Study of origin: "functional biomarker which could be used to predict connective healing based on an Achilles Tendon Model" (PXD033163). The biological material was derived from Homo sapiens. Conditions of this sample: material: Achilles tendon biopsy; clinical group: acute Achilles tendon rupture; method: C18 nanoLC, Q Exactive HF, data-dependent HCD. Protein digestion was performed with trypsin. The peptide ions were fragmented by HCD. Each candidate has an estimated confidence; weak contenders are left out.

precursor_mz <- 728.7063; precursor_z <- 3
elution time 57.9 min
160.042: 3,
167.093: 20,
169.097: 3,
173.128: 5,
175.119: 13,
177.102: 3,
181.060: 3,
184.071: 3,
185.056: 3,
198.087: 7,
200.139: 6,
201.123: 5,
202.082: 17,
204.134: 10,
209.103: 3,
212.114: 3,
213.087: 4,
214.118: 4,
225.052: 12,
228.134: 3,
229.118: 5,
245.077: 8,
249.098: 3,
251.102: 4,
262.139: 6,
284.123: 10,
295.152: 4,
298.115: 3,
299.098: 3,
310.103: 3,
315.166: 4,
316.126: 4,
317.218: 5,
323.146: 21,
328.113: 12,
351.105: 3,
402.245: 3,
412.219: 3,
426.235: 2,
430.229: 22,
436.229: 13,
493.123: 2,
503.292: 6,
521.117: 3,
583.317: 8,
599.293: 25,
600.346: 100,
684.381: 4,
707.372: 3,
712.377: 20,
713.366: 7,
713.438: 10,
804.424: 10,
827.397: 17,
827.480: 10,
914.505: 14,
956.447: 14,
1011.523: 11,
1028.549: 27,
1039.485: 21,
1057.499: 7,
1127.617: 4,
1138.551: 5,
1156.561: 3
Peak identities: 175.12 y1 +R, 402.25 y3 +NL, 503.29 y4 +T, 600.35 y5 +P, 827.48 y7 +NI, 914.51 y8 +S, 1028.55 y9 +N, 1127.62 y10 +V, 323.15 b2 +[Carbamidomethyl]-HQ, 436.23 b3 +L, 599.29 b4 +Y, 712.38 b5 +I, 827.40 b6 +D, 956.45 b7 +E, 1057.50 b8 +T, 1156.56 b9 +V, 583.32 y5-NH3, 1011.52 y9-NH3, 1039.49 b8-H2O, 1138.55 b9-H2O, 167.09 a1, 295.15 a2, 684.38 a5, 173.13 int TV-CO, 184.07 int NS-H2O, 200.14 int NI-CO, 201.12 int TV, 202.08 int NS, 214.12 int VN, 228.13 int NI, 229.12 int ID, 245.08 int DE, 298.12 int NSN-H2O, 315.17 int TVN, 316.13 int NSN, 412.22 int SNIP, 426.24 int NIPT
Sequence: [Carbamidomethyl]-HQLYIDETVNSNIPTNLR
ID confidence: 0.40
Not ruled out: H[Carbamidomethyl]QLYIDETVNSNIPTNLR - 0.30
Positional isomers that this scan does not fully resolve.